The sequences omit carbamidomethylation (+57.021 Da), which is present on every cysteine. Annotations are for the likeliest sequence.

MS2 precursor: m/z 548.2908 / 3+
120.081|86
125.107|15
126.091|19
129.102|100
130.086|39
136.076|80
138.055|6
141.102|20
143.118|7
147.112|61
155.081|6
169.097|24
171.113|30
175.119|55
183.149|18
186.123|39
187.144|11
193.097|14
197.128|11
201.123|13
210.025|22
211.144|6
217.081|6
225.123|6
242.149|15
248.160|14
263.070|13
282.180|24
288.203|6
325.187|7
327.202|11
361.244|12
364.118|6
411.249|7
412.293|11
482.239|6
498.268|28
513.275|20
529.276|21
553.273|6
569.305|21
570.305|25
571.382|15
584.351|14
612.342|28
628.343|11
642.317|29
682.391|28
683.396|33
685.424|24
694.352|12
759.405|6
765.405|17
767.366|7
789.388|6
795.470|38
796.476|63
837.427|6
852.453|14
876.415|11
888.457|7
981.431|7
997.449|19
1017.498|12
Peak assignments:
immonium F 120.08
y1-H2O 129.10
y1-NH3 130.09
y1 147.11
y3 361.24
b4 513.28
a5 584.35
b5 612.34
b6 759.41
b7 888.46
b8 1017.50
Shortlist:
1. LRENVFQ[Deamidated]EHQTLK	0.98
Precursor mass error: +1.9 ppm | Explained intensity: 28% | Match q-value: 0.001 | Protein: Src substrate cortactin (Cttn, Q60598) | Location: 58-70 | Species: Mus musculus

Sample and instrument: The sample material stems from Mus musculus. Experimental condition: material: whole brain lysate immunoprecipitate; treatment: anti-Gαo IP, GDP; dose: 100 µM nucleotide; extract: gel plug in-gel tryptic digest. The protease here was trypsin. MS/MS on Q Exactive Plus, fragmentation by HCD.